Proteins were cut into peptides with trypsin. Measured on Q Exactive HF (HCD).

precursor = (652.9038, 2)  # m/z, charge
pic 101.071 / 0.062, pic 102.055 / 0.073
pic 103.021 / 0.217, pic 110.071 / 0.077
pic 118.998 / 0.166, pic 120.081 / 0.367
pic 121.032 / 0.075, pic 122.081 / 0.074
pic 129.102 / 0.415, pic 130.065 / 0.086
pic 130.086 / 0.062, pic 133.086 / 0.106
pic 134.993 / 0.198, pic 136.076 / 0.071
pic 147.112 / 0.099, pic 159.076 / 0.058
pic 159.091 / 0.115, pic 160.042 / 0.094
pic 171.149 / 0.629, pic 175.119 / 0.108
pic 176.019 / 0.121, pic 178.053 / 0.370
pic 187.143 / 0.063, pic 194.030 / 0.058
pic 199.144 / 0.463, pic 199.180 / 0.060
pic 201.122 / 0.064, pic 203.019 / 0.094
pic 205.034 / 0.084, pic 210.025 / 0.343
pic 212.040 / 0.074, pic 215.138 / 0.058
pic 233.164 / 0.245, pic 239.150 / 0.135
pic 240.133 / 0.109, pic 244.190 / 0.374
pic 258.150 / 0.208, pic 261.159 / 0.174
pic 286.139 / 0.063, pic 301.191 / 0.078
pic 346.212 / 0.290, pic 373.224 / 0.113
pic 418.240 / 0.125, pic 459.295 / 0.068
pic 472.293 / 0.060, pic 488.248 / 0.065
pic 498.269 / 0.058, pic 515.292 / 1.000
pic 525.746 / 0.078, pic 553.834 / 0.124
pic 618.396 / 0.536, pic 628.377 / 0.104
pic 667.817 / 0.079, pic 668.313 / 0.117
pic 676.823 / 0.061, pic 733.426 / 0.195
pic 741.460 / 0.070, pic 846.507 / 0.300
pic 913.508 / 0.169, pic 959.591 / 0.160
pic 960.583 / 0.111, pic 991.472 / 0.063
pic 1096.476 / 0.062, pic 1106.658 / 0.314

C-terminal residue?
Lysine, written K.

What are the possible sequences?
VVFLIDPFKVK
How sure: 0.99

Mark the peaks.
imm. F 120.081
y1-H2O 129.102
y1-NH3 130.086
y1 147.112
a2 171.149
b2 199.144
y5-NH3++ 301.191
b3 346.212
internal-PFK 373.224
b4 459.295
internal-PFKV 472.293
internal-DPFK 488.248
y9++ 553.834
y5 618.396
y6 733.426
y7 846.507
b8-H2O 913.508
y8 959.591
y9 1106.658